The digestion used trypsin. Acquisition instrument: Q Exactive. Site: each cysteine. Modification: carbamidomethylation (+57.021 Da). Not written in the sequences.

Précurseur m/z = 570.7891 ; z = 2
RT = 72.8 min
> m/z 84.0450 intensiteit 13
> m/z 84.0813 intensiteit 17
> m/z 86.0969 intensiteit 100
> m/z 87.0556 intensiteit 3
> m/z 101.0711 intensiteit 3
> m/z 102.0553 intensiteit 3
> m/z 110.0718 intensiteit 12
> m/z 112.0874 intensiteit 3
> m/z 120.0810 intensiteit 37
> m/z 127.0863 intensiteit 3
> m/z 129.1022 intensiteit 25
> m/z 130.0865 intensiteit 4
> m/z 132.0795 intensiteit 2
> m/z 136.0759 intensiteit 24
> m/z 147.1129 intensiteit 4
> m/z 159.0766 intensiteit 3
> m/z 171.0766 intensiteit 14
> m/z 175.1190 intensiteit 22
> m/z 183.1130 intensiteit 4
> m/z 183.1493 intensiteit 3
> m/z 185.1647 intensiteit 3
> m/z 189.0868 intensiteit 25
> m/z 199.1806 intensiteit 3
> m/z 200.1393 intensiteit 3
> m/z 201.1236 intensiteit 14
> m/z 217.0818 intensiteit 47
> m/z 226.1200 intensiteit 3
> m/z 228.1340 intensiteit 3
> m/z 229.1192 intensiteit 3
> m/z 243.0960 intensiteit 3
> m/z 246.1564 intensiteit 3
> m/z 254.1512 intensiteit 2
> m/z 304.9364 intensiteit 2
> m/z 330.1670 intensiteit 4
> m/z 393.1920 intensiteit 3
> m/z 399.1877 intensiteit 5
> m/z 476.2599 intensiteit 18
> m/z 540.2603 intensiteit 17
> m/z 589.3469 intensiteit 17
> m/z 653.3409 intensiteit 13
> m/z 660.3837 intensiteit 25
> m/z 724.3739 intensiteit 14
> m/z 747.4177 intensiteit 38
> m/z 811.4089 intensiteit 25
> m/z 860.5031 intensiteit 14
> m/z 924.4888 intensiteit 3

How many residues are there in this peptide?
It contains 10 residues.

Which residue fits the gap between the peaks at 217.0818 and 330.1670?
gap=113.0852; residue=leucine or isoleucine (L/I); residue mass=113.0841

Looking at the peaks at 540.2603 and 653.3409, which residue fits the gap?
The step is 113.0806; leucine or isoleucine (L/I) has residue mass 113.0841 and matches it.

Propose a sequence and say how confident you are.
{"TDLSALFM[Oxidation]AR": "99%"}

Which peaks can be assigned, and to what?
86.0969 (immonium L/I), 112.0874 (immonium R-NH3), 120.0810 (immonium F), 159.0766 (internal SA), 175.1190 (y1), 183.1130 (internal LS-H2O), 189.0868 (a2), 201.1236 (internal LS), 217.0818 (b2), 229.1192 (internal DL), 246.1564 (y2), 330.1670 (b3), 393.1920 (y3), 399.1877 (b4-H2O), 476.2599 (y4-CH4SO), 540.2603 (y4), 589.3469 (y5-CH4SO), 653.3409 (y5), 660.3837 (y6-CH4SO), 724.3739 (y6), 747.4177 (y7-CH4SO), 811.4089 (y7), 860.5031 (y8-CH4SO), 924.4888 (y8)

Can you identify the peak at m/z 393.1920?
The peak at m/z 393.1920 comes from y3, that is, the last 3 residues (MAR), charge 1+.

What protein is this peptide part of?
Gelsolin-like domain-containing protein (DPMN_047657, A0A9D4D986), residues 266 to 275.